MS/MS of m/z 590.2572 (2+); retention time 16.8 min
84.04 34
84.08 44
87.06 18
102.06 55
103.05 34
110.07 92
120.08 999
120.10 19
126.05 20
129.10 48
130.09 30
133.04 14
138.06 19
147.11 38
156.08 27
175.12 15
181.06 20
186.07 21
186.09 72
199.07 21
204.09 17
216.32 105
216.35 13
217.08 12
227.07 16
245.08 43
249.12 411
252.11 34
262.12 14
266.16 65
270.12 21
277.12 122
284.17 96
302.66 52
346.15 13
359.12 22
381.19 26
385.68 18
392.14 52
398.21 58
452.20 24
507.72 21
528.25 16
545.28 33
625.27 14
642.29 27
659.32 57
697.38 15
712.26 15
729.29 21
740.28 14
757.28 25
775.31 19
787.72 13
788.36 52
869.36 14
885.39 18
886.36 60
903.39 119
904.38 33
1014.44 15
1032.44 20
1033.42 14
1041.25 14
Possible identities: {"FEDENFNHK": "very high, 99%"}
Modifications: none
Formula: C52H70N14O18
Calculated monoisotopic mass: 1178.4993 Da
Error: +0.5 ppm
Intensity explained: 80%
Bonds covered: 8 of 8
Protein: Peptidyl-prolyl cis-trans isomerase (EmuJ_000920600, A0A068YAK8)
Location: 80-88
Taxon: Echinococcus multilocularis
Residues whose order the peaks leave open: none
Marked peaks: imm. E-H2O at 84.04, imm. K-NH3 at 84.08, imm. N at 87.06, imm. E at 102.06, imm. H at 110.07, imm. F at 120.08, y1-H2O at 129.10, y1-NH3 at 130.09, y1 at 147.11, ED-CO internal at 217.08, ED-H2O internal at 227.07, ED internal at 245.08, a2 at 249.12, NH internal at 252.11, NF internal at 262.12, y2-H2O at 266.16, b2 at 277.12, y2 at 284.17, DEN internal at 359.12, y3-NH3 at 381.19, y6-H2O^2+ at 385.68, b3 at 392.14, y3 at 398.21, y7^2+ at 452.20, y8-H2O^2+ at 507.72, y4-NH3 at 528.25, y4 at 545.28, y5-NH3 at 642.29, y5 at 659.32, y6 at 788.36, y7-H2O at 885.39, y7-NH3 at 886.36, y7 at 903.39, y8-H2O at 1014.44, y8 at 1032.44

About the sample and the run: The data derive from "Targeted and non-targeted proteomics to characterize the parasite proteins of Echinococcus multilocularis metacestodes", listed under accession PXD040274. The sample originates from Echinococcus multilocularis. The sample: material: metacestode vesicle tissue; method: nanoLC C18, Q Exactive, data-dependent label-free. Protein digestion was performed with trypsin. Fragmentation | HCD.